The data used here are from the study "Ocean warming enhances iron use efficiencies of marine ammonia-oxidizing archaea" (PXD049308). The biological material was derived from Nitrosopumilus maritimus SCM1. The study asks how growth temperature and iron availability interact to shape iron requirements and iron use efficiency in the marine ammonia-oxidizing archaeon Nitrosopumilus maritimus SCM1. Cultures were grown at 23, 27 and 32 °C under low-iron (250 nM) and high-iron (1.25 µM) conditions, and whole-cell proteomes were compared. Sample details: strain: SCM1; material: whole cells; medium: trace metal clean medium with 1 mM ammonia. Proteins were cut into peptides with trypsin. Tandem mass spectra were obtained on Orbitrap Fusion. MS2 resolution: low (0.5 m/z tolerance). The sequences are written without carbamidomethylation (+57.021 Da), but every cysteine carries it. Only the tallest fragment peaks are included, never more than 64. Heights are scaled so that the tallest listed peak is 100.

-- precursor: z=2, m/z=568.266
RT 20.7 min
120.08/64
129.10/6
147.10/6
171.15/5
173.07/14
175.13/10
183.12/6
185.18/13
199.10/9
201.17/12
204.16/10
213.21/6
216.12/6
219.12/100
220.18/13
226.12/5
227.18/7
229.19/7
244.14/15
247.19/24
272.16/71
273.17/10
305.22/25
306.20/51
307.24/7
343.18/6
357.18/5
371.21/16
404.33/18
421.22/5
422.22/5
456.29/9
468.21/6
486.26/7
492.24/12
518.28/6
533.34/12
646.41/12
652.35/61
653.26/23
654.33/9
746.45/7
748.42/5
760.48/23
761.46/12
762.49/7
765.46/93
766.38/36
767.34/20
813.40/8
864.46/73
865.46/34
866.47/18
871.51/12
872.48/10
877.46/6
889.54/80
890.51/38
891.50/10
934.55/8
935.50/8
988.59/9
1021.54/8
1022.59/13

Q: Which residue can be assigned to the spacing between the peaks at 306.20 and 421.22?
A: For a gap of 115.02, the match is aspartate (D), with residue mass 115.03.

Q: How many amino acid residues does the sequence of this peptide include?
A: 10 residues.

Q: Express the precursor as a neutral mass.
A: 1134.517 Da, calculated as (m/z − 1.00728) × 2.

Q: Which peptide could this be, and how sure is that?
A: DGVVLCADMR
Chance of being right: 0.99

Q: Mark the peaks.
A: b2 at 173.07 | y1 at 175.13 | a3 at 244.14 | b3 at 272.16 | y2 at 306.20 | a4 at 343.18 | b4 at 371.21 | y3 at 421.22 | a5 at 456.29 | y4 at 492.24 | y5 at 652.35 | y5 isotope at 653.26 | y6-NH3 at 748.42 | y6 at 765.46 | y6 isotope at 766.38 | b8-NH3 at 813.40 | y7 at 864.46 | y7 isotope at 865.46

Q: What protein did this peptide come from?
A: Proteasome subunit beta 2 (psmB2, A9A2U7), residues 22 to 31.

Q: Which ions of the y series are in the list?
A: y1, y2, y3, y4, y5, y6 and y7.

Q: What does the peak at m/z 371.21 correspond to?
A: You are looking at b4 at m/z 371.21, which corresponds to the first 4 residues (DGVV), charge 1+.